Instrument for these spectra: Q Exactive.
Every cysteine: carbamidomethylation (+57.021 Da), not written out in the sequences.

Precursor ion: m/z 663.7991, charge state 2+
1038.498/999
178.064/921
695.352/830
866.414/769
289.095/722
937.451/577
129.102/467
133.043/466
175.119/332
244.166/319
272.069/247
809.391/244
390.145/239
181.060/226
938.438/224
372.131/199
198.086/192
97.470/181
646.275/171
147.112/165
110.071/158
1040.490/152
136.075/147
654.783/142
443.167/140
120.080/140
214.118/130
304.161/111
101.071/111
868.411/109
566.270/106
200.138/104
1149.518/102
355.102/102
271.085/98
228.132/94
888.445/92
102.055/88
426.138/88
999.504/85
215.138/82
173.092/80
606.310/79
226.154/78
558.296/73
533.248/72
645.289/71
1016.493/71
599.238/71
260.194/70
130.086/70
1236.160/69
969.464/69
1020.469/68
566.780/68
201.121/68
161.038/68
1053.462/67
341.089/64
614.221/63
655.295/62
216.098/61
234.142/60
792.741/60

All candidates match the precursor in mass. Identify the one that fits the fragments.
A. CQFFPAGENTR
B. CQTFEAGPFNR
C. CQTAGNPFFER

Answer: C

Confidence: very high
Ions assigned: 1038.498 [y9]; 695.352 [y5]; 866.414 [y7]; 289.095 [b2]; 937.451 [y8]; 133.043 [a1]; 175.119 [y1]; 272.069 [b2-NH3]; 809.391 [y6]; 390.145 [b3]; 372.131 [b3-H2O]; 654.783 [p-H2O++]; 443.167 [b4-H2O]; 120.080 [imm F]; 304.161 [y2]; 101.071 [imm Q]; 1149.518 [y10-NH3]; 271.085 [b2-H2O]; 102.055 [imm E]; 173.092 [internal-TA]; 655.295 [p-H2O++ iso1]